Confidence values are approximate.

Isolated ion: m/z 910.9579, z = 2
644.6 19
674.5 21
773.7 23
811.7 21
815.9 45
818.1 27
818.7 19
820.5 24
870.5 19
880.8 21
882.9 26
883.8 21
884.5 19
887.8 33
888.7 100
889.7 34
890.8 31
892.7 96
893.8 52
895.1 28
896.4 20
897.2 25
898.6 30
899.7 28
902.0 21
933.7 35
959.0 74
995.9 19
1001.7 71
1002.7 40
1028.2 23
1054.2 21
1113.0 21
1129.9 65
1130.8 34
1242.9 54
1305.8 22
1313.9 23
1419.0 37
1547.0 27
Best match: SVM[Oxidation]SSALQIDEQLQQK (prob. 0.99)
Mods: oxidation on M3; Elemental formula: C75H129N21O29S; Monoisotopic mass: 1819.8986 Da
Ion assignments: y7 (888.7) | y8 (1001.7) | y9 (1129.9) | y10 (1242.9) | y8+i (1002.7) | b13 (1419.0) | b9 (933.7) | y9+i (1130.8) | y7+i (889.7) | b14 (1547.0) | y14²⁺ (818.1) | b8 (820.5) | y11 (1313.9) | y6 (773.7) | b12 (1305.8) | b7-H2O (674.5) | precursor-H2O²⁺ (902.0) | y5 (644.6)

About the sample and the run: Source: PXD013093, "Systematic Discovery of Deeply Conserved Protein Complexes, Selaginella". This one is from Selaginella moellendorffii. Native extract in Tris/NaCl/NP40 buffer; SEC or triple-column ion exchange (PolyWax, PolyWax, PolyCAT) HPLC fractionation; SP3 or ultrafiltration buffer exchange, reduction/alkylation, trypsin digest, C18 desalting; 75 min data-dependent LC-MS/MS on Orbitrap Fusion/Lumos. The sample: run type: fraction series; material: green tissue; extract: native protein extract, size exclusion chromatography; fraction: SEC fraction 04. Cleavage enzyme: trypsin. Mass spectrometer: Orbitrap Fusion Lumos. Low-resolution MS/MS; allow 0.5 m/z on fragment masses.